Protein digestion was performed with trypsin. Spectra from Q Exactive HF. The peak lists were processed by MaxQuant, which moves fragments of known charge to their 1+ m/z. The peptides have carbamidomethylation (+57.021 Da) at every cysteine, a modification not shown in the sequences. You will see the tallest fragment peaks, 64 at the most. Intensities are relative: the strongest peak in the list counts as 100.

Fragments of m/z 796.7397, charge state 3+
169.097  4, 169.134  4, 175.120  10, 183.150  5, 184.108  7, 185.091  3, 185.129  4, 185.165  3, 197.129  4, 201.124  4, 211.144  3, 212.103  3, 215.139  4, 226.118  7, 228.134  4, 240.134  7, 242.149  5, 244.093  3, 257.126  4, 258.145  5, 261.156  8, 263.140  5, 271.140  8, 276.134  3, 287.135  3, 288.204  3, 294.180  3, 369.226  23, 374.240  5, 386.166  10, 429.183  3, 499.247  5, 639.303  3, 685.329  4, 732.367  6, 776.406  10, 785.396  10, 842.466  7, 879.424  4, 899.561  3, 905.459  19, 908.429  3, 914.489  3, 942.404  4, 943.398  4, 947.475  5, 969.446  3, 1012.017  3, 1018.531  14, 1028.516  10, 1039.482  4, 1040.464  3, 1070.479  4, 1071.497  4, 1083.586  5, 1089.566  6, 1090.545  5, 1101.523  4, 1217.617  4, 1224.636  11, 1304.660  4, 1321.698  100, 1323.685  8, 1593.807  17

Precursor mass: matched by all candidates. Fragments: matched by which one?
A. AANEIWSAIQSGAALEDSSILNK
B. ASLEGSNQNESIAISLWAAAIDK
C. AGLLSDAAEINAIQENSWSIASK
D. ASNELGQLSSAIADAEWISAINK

A fits best.

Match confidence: 0.99
Annotated peaks: b3+ 257.126; y2+ 261.156; y3+ 374.240; b4+ 386.166; b5+ 499.247; b6+ 685.329; y7+ 776.406; y8+ 905.459; y9+ 1018.531; y10+ 1089.566; y12+ 1217.617; y13+ 1304.660